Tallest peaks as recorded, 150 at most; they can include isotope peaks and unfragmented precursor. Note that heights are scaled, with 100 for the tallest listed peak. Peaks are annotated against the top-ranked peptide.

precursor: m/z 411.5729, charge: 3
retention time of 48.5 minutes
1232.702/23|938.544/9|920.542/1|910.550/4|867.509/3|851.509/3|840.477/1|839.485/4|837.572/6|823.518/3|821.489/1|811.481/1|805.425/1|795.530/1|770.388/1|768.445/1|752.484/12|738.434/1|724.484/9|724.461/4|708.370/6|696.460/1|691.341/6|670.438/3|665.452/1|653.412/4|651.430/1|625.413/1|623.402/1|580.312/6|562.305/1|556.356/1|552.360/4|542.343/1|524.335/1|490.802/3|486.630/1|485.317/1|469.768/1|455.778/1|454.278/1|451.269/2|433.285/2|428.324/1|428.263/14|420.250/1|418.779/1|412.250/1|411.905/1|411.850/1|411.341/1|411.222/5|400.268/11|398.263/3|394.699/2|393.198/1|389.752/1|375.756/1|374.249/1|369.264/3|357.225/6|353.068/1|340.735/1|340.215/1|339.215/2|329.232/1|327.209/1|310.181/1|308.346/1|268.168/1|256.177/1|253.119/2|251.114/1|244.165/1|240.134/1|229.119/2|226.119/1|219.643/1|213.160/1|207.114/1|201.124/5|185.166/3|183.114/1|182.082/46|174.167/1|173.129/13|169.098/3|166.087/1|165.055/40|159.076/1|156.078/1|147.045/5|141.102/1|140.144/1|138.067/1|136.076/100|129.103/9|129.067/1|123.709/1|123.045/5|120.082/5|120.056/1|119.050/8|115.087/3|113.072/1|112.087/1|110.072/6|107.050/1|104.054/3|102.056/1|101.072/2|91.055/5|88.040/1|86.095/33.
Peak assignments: immonium L/I (86.095); immonium D (88.040); immonium R-17 (112.087); immonium Y (136.076); internal-PA-28 (141.102); internal-PA (169.098); a2 (173.129); y1 (182.082); b2-18 (183.114); internal-VI-28 (185.166); b2 (201.124); internal-VI (213.160); internal-ID (229.119); y2 (253.119); internal-VR (256.177); internal-PAV (268.168); b6(2+) (327.209); a3 (329.232); b3-18 (339.215); b3-18 M+1 (340.215); b3 (357.225); b8(2+) (433.285); b4 (485.317); b9(2+) (490.802); a6 (625.413); b6 (653.412); a7 (724.484); b7 (752.484); prec (1232.702)
Call: TVRKPAVIDAY
Conf.: high, 99%
Other possibilities: nothing close
Modified residues: none | Chemical formula: C56H93N15O16 | Calculated monoisotopic mass: 1231.6925 Da | Precursor error: +3.6 ppm | Matched intensity: 55% | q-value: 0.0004 | Precursor neutral mass: 1231.697 Da | Order not fixed by the main ion series: T1-V2, P5-A6

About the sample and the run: The sample analysed here came from Homo sapiens. Conditions of this sample: extract: MHC class I immunoprecipitated peptides. These peptides were analyzed without prior protease digestion. Instrument used: orbitrap.